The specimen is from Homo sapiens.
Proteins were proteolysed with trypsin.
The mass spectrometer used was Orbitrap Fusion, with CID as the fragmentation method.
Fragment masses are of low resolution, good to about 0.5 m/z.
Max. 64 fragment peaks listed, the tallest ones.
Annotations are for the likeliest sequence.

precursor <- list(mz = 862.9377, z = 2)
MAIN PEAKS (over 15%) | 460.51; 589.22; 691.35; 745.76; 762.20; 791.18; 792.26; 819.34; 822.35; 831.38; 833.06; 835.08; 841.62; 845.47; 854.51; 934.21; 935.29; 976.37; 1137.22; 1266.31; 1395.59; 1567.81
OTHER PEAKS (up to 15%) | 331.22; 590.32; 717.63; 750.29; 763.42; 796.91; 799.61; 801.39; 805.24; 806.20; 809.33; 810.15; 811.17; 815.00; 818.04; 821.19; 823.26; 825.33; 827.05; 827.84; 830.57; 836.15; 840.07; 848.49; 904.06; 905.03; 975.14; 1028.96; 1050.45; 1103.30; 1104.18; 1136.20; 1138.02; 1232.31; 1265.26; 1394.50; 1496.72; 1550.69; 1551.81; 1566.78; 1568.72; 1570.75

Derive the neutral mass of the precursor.
1723.861 Da, calculated as (m/z − 1.00728) × 2.

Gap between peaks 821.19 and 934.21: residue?
The difference is 113.02, which corresponds to leucine or isoleucine (L/I), residue mass 113.08.

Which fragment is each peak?
750.29: y6
821.19: y7
934.21: y8
1136.20: y10
1265.26: y11
589.22: b3
791.18: b5
904.06: b6
975.14: b7
1103.30: b8
1550.69: b12
331.22: y3 or b1
590.32: b3 isotope
1551.81: b12 isotope

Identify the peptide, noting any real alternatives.
[+229.1629]-TEESDLAQQYGVR
Assignment confidence: 0.99

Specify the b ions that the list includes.
b3, b5, b6, b7, b8 and b12.

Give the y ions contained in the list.
y6, y7, y8, y10 and y11.